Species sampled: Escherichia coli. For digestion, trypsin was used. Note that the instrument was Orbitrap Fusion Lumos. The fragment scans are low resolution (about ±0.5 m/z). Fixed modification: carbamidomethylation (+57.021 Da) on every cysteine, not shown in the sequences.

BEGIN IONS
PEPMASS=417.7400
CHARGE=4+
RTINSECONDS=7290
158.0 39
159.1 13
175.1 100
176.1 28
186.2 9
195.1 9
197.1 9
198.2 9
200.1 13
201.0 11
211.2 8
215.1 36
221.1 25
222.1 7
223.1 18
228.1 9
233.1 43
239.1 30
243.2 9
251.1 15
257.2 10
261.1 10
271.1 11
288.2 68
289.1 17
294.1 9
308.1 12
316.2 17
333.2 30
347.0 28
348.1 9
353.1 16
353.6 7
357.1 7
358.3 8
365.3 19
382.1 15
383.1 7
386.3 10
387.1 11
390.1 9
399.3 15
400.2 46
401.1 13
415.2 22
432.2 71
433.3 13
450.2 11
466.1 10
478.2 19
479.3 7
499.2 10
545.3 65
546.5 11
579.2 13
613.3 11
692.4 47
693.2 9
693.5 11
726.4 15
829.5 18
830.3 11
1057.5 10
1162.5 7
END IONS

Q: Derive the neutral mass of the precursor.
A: Neutral mass: 1666.931 Da; formula: (m/z − 1.00728) × 4.

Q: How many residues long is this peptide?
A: Peptide length = 14 residues.

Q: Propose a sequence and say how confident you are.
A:
- LFTHINLHFIVTGR | secure

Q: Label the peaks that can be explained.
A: 175.1 [y1], 333.2 [y3], 432.2 [y4], 545.3 [y5], 692.4 [y6], 829.5 [y7], 353.1 [y9^3+], 261.1 [b2], 499.2 [b4], 726.4 [b6], 215.1 [y2-17], 243.2 [b2-18], 233.1 [a2], 415.2 [y7^2+ or y4-17], 433.3 [y4 iso1], 546.5 [y5 iso1], 830.3 [y7 iso1]

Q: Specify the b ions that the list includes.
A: b2, b4 and b6.